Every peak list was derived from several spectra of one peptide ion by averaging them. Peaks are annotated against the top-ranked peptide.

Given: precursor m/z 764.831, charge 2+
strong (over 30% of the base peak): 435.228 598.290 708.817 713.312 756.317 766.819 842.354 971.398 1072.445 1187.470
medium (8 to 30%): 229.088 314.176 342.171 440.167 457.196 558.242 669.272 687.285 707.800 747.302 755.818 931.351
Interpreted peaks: 435.228 y3+ +PYR, 598.290 y4+ +Y, 713.312 y5+ +D, 842.354 y6+ +E, 971.398 y7+ +E, 1072.445 y8+ +T, 1187.470 y9+ +D, 707.800 y12++ +GGI, 229.088 b3+ +NGG, 342.171 b4+ +I, 457.196 b5+ +D, 558.242 b6+ +T, 687.285 b7+ +E, 931.351 b9+ +ED, 440.167 b5-NH3+, 669.272 b7-H2O+, 314.176 a4+, 755.818 parent-H2O++, 756.317 parent-NH3++
Top hit: NGGIDTEEDYPYR
P(correct): 99%
Modifications: none
Chemical formula: C65H93N17O26
Intensity explained: 81%
Cleavages seen: 9 of 12
Order not fixed by the main ion series: P11-R13

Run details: Species sampled: Zea mays. The peptide ions were fragmented by CID.